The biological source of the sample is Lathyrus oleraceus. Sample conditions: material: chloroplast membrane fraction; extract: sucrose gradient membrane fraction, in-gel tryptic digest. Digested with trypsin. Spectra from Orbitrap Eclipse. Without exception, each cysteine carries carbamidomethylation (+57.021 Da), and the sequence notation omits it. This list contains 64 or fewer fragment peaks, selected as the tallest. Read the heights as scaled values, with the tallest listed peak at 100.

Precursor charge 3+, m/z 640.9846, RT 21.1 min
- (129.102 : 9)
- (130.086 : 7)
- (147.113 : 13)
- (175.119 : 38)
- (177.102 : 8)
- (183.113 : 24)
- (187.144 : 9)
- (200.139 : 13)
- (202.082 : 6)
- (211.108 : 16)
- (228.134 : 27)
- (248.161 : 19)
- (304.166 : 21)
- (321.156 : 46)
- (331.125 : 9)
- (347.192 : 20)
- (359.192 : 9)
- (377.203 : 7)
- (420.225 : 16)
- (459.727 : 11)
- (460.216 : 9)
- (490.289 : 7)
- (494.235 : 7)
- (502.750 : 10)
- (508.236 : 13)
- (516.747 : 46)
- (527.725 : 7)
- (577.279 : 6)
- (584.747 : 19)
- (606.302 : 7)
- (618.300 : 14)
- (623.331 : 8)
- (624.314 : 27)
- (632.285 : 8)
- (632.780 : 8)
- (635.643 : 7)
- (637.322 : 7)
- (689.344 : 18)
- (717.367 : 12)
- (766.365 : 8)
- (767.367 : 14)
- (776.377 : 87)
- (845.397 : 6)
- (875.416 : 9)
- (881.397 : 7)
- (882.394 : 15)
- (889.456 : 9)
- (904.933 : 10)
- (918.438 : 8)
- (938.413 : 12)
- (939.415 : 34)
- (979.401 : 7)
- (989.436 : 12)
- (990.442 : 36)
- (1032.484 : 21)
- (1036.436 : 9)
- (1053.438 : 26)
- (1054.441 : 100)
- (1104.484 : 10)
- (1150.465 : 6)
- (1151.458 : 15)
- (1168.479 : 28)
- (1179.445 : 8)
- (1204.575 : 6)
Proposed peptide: LTEHHVSNNISNEVAEK, probability 0.99
Chemical formula: C80H129N25O30
Calculated mass: 1919.9337 Da
Cleavages seen: 8 of 16
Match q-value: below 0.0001
Protein: Nuclease associated modular domain-containing protein (KIW84_072495, A0A9D4ZV72)
Species: Pisum sativum
Neutral mass: 1919.932 Da
Residues whose order the peaks leave open: L1-H5, S7-N8, N12-V14, A15-E16
Annotated peaks:
| m/z | ion |
|---|---|
| 147.11 | y1 |
| 347.19 | y3 |
| 689.34 | y6 |
| 776.38 | y7 |
| 889.46 | y8 |
| 1204.58 | y11 |
| 618.30 | b5 |
| 717.37 | b6 |
| 918.44 | b8 |
| 459.73 | b8^2 |
| 1032.48 | b9 |
| 516.75 | b9^2 |
| 129.10 | y1-H2O |
| 130.09 | y1-NH3 |
| 845.40 | y15-NH3^2 |
| 508.24 | b9-NH3^2 |
| 187.14 | a2 |
| 331.13 | internal SNE |